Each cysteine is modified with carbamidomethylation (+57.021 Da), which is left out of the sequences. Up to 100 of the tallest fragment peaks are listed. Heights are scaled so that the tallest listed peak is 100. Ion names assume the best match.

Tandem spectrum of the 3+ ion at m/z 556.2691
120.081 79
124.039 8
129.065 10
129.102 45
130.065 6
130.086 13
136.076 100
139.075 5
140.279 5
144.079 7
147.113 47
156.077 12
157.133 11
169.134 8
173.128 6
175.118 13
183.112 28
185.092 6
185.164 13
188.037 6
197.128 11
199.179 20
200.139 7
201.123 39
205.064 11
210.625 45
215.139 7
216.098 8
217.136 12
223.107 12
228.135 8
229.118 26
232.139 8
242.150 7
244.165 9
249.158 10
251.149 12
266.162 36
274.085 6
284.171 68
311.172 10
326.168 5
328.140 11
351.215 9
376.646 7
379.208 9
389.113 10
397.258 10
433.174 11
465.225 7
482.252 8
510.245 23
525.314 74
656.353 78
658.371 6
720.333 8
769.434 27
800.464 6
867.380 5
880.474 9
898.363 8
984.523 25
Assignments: 129.065 internal GA, 129.102 y1-H2O, 130.086 y1-NH3, 136.076 immonium Y, 147.113 y1, 201.123 a2, 205.064 internal GM[Oxidation], 216.098 internal SQ, 229.118 b2, 242.150 internal QL, 251.149 internal LH, 266.162 y2-H2O, 284.171 y2, 379.208 internal GALH, 397.258 y3, 433.174 b4, 525.314 y5, 656.353 y6, 769.434 y7, 880.474 y8-NH3, 898.363 b8, 984.523 y9
Best match: LDGM[Oxidation]SYSQLMGALHK (confidence 0.99)
Elemental formula: C71H115N19O23S2 | Error: +0.0 ppm | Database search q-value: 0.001 | Observed mass: 1665.785 Da

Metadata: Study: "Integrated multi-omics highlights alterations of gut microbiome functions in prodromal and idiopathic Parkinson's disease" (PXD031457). The sample: organism: human gut metagenome; material: feces. Protease used: trypsin. The instrument in this experiment was Q Exactive HF.